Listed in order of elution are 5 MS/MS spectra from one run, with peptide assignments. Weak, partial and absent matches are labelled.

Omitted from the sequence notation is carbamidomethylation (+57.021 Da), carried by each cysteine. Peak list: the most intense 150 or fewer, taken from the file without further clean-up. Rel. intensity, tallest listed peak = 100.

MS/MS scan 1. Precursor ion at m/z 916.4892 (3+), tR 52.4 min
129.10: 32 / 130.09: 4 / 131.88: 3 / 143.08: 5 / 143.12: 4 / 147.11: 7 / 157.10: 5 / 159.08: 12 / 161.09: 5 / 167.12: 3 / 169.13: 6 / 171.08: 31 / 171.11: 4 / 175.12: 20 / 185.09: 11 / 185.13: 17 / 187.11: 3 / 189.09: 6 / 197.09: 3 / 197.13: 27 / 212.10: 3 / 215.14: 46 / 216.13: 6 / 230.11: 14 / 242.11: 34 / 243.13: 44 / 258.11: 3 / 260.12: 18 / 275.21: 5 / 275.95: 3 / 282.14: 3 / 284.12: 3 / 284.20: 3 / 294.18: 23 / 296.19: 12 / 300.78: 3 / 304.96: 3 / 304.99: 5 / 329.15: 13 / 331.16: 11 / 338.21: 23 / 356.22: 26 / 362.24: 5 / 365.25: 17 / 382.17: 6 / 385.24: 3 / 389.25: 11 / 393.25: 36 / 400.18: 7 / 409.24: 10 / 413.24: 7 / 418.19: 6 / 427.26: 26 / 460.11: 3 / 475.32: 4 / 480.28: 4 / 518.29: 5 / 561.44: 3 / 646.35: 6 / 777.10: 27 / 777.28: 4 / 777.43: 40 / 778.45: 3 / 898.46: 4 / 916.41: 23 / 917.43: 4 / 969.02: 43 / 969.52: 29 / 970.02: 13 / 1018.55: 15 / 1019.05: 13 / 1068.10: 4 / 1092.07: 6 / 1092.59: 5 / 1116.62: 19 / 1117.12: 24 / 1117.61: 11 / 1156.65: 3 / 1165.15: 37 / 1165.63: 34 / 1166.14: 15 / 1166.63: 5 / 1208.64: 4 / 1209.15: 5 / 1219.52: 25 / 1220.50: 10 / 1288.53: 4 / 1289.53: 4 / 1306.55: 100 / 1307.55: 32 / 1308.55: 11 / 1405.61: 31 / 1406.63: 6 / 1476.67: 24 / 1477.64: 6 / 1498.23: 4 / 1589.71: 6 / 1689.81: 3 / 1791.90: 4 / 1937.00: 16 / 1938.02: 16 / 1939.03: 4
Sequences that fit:
  TSAASPPVVPSAEQPRPIVEEELSKK as its M+1 isotope (prob. 90%)
Identified fragments: {"129.10": "y1-H2O", "130.09": "y1-NH3", "147.11": "y1", "161.09": "a2", "171.08": "b2-H2O", "189.09": "b2", "212.10": "int(SAA-H2O)", "230.11": "int(SAA)", "242.11": "b3-H2O", "260.12": "b3", "275.21": "y2", "282.14": "int(SPP)", "294.18": "int(PPV)", "296.19": "int(PVV)", "329.15": "int(AEQ)", "331.16": "b4", "362.24": "y3", "393.25": "int(PPVV)", "400.18": "b5-H2O", "418.19": "b5", "475.32": "y4", "969.02": "y17++", "969.52": "y17++ M+1", "970.02": "y17++ M+2", "1018.55": "y18++", "1019.05": "y18++ M+1", "1068.10": "y19++", "1116.62": "y20++", "1117.12": "y20++ M+1", "1156.65": "y21-NH3++", "1165.15": "y21++", "1208.64": "y22++", "1937.00": "y17", "1938.02": "y17 M+1", "1939.03": "y17 M+2"}

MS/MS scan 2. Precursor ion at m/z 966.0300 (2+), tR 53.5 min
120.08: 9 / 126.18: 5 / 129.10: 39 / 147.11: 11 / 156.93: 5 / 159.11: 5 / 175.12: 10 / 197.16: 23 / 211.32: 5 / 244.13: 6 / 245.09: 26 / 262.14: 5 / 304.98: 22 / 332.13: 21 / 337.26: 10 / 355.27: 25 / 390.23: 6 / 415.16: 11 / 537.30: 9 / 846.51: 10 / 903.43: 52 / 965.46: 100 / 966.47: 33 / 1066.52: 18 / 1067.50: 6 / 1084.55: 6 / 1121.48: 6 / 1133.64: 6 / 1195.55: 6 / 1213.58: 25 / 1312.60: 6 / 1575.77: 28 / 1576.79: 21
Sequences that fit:
  KLLPTEDTGEPLVFKDK as its M+1 isotope (prob. 90%)
Identified fragments: {"120.08": "imm. F", "129.10": "y1-H2O", "147.11": "y1", "244.13": "y2-H2O", "262.14": "y2", "337.26": "b3-H2O", "355.27": "b3", "390.23": "y3", "537.30": "y4", "846.51": "y7", "1084.55": "b10"}

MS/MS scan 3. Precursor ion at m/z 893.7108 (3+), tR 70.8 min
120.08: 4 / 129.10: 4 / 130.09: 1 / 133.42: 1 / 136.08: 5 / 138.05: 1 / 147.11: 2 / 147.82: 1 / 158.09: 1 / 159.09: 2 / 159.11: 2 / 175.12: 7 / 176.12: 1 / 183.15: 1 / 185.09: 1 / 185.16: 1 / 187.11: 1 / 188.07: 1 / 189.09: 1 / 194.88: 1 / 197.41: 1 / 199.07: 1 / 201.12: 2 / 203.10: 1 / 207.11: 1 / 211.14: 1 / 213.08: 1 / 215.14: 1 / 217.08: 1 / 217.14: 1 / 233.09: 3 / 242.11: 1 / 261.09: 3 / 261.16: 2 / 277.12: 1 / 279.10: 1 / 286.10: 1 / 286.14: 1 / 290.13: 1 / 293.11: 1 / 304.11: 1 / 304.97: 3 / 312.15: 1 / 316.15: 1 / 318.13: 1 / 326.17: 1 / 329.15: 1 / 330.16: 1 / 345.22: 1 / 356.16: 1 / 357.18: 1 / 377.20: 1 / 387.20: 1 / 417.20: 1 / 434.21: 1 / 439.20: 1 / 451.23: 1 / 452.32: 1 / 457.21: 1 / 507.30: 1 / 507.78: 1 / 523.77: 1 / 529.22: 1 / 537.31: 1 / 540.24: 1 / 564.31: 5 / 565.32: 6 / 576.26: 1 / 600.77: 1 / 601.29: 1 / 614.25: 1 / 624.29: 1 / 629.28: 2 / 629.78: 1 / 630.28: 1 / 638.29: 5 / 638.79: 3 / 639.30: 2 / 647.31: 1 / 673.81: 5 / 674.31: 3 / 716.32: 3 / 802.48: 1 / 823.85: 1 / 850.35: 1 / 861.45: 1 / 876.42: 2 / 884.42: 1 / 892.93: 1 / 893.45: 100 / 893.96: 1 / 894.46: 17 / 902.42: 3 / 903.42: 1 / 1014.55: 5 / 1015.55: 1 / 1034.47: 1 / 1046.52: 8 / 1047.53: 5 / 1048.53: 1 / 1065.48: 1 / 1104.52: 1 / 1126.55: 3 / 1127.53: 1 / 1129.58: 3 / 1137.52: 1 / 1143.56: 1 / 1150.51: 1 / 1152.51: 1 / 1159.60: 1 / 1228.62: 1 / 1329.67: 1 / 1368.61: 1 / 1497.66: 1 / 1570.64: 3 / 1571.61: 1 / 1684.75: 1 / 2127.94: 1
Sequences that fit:
  MESESLWMISDSESYSVDSHTEK as its M+2 isotope (prob. 90%)
Identified fragments: {"129.10": "y1-H2O", "130.09": "y1-NH3", "136.08": "imm. Y", "147.11": "y1", "159.09": "imm. W", "233.09": "a2", "261.09": "b2", "377.20": "y3", "601.29": "y5", "716.32": "y6", "884.42": "y8-H2O", "902.42": "y8", "903.42": "y8 M+1", "1065.48": "y9", "1152.51": "y10", "1368.61": "y12", "1570.64": "y14"}

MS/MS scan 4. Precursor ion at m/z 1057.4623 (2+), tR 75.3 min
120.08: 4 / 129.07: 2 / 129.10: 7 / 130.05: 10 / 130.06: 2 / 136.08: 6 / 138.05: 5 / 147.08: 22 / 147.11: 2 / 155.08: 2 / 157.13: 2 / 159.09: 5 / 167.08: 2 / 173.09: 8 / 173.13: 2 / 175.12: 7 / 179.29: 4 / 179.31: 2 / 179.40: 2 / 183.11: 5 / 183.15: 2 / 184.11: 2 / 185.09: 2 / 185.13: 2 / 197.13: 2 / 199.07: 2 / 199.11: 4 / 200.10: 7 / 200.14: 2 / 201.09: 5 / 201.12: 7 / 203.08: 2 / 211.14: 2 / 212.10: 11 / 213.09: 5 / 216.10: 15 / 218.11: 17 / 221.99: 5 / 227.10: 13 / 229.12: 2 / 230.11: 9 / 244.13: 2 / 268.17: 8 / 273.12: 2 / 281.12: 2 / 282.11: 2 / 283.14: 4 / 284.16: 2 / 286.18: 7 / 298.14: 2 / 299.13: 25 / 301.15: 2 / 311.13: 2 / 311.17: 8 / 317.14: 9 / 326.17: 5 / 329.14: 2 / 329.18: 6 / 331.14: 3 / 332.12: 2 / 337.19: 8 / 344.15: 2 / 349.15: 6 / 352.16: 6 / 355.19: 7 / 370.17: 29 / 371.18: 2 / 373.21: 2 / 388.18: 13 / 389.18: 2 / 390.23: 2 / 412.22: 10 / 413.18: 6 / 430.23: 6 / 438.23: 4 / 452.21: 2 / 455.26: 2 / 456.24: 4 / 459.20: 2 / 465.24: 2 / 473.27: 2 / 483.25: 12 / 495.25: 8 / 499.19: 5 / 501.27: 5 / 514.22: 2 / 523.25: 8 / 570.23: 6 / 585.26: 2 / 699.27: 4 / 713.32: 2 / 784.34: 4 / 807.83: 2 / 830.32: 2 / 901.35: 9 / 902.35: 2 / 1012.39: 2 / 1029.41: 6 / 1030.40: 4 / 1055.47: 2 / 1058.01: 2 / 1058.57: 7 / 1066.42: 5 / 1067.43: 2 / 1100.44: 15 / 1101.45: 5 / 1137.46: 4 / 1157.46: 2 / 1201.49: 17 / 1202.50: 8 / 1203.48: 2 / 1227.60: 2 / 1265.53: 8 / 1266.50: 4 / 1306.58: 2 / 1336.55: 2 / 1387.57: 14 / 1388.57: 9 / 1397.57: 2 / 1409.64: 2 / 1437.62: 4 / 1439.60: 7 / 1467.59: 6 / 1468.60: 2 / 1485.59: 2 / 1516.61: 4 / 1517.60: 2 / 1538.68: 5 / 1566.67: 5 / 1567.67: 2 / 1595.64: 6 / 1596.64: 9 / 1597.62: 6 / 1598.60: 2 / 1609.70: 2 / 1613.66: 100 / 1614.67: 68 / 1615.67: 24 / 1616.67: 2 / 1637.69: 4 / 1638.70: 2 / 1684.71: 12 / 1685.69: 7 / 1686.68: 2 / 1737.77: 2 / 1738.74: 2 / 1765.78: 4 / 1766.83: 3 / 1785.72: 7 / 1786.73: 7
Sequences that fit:
  ISQTAPEWTAQAMEAQMAQ, carrying a sodium ion in place of a proton (+21.982 Da) at an undetermined site (prob. 90%)
Identified fragments: {"129.07": "y1-H2O", "130.05": "y1-NH3", "147.08": "y1", "155.08": "int(TA-H2O)", "159.09": "imm. W", "173.09": "int(TA)", "173.13": "a2", "183.11": "b2-H2O", "199.11": "int(PE-CO)", "200.10": "y2-H2O", "201.09": "y2-NH3", "201.12": "b2", "203.08": "int(AM)", "212.10": "int(QT-H2O)", "216.10": "int(SQ)", "218.11": "y2", "227.10": "int(PE)", "230.11": "int(QT)", "283.14": "int(QTA-H2O)", "298.14": "int(APE)", "299.13": "int(SQT-H2O)", "301.15": "int(QTA)", "311.17": "b3-H2O", "317.14": "int(SQT)", "329.18": "b3", "331.14": "y3-H2O", "332.12": "y3-NH3", "349.15": "y3", "388.18": "int(SQTA)", "389.18": "int(SQTA) M+1", "412.22": "b4-H2O", "413.18": "int(PEW)", "430.23": "b4", "459.20": "y4-H2O", "473.27": "a5", "483.25": "b5-H2O", "501.27": "b5", "514.22": "int(PEWT)", "699.27": "y6", "713.32": "int(PEWTAQ)", "830.32": "y7", "901.35": "y8", "902.35": "y8 M+1", "1012.39": "y9-NH3", "1029.41": "y9", "1100.44": "y10", "1101.45": "y10 M+1", "1201.49": "y11", "1202.50": "y11 M+1", "1387.57": "y12", "1388.57": "y12 M+1", "1516.61": "y13", "1538.68": "a14", "1566.67": "b14", "1567.67": "b14 M+1", "1595.64": "y14-H2O", "1596.64": "y14-NH3", "1613.66": "y14", "1614.67": "y14 M+1", "1615.67": "y14 M+2", "1616.67": "y14 M+3", "1637.69": "b15", "1638.70": "b15 M+1", "1684.71": "y15", "1765.78": "b16", "1785.72": "y16", "1786.73": "y16 M+1"}

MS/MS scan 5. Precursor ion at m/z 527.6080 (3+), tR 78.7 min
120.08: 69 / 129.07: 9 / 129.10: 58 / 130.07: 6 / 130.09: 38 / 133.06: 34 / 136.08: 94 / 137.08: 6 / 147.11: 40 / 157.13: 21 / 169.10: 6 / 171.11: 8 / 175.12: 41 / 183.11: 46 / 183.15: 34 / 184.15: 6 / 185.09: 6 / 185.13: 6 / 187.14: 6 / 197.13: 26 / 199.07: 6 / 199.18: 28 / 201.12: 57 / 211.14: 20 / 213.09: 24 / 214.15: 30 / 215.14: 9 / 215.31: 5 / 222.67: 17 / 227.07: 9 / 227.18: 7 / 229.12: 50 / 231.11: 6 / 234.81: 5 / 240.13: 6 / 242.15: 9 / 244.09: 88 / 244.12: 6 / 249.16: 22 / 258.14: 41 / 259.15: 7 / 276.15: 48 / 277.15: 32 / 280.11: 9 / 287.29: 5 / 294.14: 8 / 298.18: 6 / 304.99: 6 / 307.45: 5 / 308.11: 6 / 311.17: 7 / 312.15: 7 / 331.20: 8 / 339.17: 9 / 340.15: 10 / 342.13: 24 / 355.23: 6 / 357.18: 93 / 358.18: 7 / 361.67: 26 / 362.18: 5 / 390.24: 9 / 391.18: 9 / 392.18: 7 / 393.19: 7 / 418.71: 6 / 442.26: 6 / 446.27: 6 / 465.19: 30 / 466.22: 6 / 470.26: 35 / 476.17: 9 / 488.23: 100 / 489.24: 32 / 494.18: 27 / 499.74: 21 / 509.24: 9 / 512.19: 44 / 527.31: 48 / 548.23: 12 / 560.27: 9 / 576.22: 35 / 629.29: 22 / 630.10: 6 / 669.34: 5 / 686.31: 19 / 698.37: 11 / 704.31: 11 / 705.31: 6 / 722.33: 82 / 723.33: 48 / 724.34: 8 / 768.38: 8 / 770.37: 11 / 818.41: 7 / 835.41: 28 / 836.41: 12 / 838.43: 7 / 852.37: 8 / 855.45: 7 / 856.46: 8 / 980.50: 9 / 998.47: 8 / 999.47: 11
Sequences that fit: no reliable match

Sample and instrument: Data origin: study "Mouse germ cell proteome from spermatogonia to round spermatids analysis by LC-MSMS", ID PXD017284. Sample from Mus musculus. Sample details: material: male germ cells; fraction: fraction 2. Proteins were digested with trypsin. Run on Q Exactive HF, fragmented with HCD.